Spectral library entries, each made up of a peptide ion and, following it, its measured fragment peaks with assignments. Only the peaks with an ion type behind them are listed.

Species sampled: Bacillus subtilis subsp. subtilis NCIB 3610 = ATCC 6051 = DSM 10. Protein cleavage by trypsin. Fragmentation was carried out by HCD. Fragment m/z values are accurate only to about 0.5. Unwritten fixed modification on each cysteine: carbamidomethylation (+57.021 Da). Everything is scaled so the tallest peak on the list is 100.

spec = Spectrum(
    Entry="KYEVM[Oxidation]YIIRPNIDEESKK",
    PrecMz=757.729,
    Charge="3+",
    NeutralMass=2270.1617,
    mz=[258.19, 274.13, 275.26, 292.15, 362.14, 403.14, 421.14, 491.16, 520.18, 620.29, 735.34, 876.52, 926.26, 990.54, 999.16, 1059.56, 1063.23, 1072.27],
    abundance=[20, 22, 50, 36, 44, 42, 31, 23, 26, 27, 36, 34, 34, 62, 36, 24, 26, 100],
    annotation=["y2-NH3", "b2-H2O", "y2", "b2", "y3", "b3-H2O", "b3", "y4", "b4", "y5", "y6", "y14 2+", "y15 2+", "y16 2+", "b16 2+", "y9", "b17 2+ or y17-H2O 2+", "y17 2+"]
)
Posterior probability: 0.99